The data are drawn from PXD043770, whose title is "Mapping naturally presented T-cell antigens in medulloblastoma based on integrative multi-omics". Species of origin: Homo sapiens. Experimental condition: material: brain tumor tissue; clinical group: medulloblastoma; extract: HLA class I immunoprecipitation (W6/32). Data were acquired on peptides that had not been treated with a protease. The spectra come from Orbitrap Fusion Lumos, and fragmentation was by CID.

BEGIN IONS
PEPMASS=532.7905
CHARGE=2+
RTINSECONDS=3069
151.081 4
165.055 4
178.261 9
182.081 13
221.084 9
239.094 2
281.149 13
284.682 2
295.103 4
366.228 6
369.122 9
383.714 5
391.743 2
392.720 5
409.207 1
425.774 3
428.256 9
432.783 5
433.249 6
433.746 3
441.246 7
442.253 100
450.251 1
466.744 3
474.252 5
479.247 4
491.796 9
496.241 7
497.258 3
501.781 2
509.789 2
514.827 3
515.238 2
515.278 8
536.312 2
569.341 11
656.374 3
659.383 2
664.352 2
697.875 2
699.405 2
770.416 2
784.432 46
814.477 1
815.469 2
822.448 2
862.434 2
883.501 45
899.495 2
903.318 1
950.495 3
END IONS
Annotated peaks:
182.08 y1
281.15 y2
383.71 b7-H2O^2
392.72 b7^2
409.21 y3
433.25 b8-H2O^2
442.25 b8^2
496.24 y4
569.34 b5
656.37 b6
784.43 b7
883.50 b8
Likeliest peptide: RIADISQVY (secure)
Monoisotopic mass: 1063.5662 Da
Error: +0.2 ppm
Intensity explained: 64%
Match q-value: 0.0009
Residues whose order the peaks leave open: R1-I5